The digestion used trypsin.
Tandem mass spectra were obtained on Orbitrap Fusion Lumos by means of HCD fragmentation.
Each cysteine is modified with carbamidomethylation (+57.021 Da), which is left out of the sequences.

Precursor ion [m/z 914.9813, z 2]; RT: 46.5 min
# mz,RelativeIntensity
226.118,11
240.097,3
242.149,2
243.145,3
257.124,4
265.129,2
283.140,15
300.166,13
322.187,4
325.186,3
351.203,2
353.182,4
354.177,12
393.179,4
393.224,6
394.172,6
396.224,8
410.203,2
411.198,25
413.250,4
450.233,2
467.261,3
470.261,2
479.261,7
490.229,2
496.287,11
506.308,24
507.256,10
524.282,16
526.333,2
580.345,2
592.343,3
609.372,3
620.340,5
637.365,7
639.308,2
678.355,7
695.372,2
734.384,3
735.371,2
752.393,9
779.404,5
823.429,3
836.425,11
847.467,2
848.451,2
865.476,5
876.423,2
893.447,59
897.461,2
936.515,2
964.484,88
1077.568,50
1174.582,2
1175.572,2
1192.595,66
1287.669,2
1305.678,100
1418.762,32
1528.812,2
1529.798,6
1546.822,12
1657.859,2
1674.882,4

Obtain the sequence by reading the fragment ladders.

A neutral mass of 1827.948 Da follows from the precursor at m/z 914.9813 with charge 2+.

y series, read from the C-terminus, beginning at water plus a proton (19.018):
y2 322.187: +303.169 = tentatively F + R, order unknown
y3 393.224: +71.037 = A
y4 506.308: +113.084 = L/I
y6 678.355: +172.047 = tentatively D + G, order unknown
y7 779.404: +101.049 = T
y8 836.425: +57.021 = G
y9 893.447: +57.022 = G
y10 964.484: +71.037 = A
y11 1077.568: +113.084 = L/I
y12 1192.595: +115.027 = D
y13 1305.678: +113.083 = L/I
y14 1418.762: +113.084 = L/I
y15 1546.822: +128.060 = Q
y16 1674.882: +128.060 = Q
Beyond the last y ion, up to the whole peptide (MH+): 154.07 = tentatively G + P, order unknown

b series, read from the N-terminus, starting from a proton (1.007):
b? 283.140: +282.133 = a stretch of undetermined residues
b? 411.198: +128.058 = Q
b? 524.282: +113.084 = L/I
b? 637.365: +113.083 = L/I
b? 752.393: +115.028 = D
b? 865.476: +113.083 = L/I
b? 936.515: +71.039 = A

Sequence with mass gaps: <gap 154.07>QQLLDLAGGT<gap 172.047>LA<gap 303.169>. Leu and Ile weigh the same, so both are written L.

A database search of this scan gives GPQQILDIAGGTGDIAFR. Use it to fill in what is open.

- GP: calculated 154.074, observed 154.07
- GD: calculated 172.048, observed 172.047
- FR: calculated 303.170, observed 303.169
Peptide mass: 1827.948 Da (calculated).

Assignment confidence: very high
Peak assignments:
internal PQ	226.118
internal QI	242.149
internal QQ	257.124
b3-H2O	265.129
b3	283.140
y2	322.187
internal PQQ	354.177
y3	393.224
b4-NH3	394.172
b4	411.198
internal PQQI	467.261
internal QILD	470.261
a5	496.287
y4	506.308
b5-NH3	507.256
b5	524.282
internal PQQIL	580.345
a6	609.372
b6-NH3	620.340
b6	637.365
y6	678.355
internal PQQILD	695.372
b7-H2O	734.384
b7-NH3	735.371
b7	752.393
y7	779.404
y8	836.425
b8-H2O	847.467
b8-NH3	848.451
b8	865.476
y9-NH3	876.423
y9	893.447
b9	936.515
y10	964.484
y11	1077.568
y12-H2O	1174.582
y12-NH3	1175.572
y12	1192.595
y13-H2O	1287.669
y13	1305.678
y14	1418.762
y15-H2O	1528.812
y15-NH3	1529.798
y15	1546.822
y16-NH3	1657.859
y16	1674.882